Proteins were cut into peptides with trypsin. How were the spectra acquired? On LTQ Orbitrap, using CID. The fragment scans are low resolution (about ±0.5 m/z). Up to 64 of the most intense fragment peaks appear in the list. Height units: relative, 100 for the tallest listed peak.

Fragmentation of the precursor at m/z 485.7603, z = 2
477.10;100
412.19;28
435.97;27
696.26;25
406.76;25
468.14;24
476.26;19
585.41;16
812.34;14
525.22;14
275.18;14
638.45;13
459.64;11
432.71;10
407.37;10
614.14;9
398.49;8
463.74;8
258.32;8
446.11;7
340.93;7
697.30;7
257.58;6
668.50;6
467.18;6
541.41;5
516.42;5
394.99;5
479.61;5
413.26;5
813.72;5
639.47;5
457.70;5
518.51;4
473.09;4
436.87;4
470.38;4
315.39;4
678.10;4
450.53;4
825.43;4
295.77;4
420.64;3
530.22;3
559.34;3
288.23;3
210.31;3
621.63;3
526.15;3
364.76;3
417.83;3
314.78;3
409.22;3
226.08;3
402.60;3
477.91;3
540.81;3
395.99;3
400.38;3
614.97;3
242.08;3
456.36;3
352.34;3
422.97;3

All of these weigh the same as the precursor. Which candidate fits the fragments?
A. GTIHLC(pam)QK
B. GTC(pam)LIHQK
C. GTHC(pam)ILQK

Option: B; peptide: GTC(pam)LIHQK. Per candidate, the matched b and y ions number 6 for A, 10 for B and 7 for C.

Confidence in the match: almost certain
Assignments: y2+ 275.18, y6++ 406.76, y3+ 412.19, y3+ iso1 413.26, b4+ 446.11, precursor-H2O++ 477.10, y4+ 525.22, y4+ iso1 526.15, b5+ 559.34, y5+ 638.45, y5+ iso1 639.47, b6+ 696.26, b6+ iso1 697.30, y6+ 812.34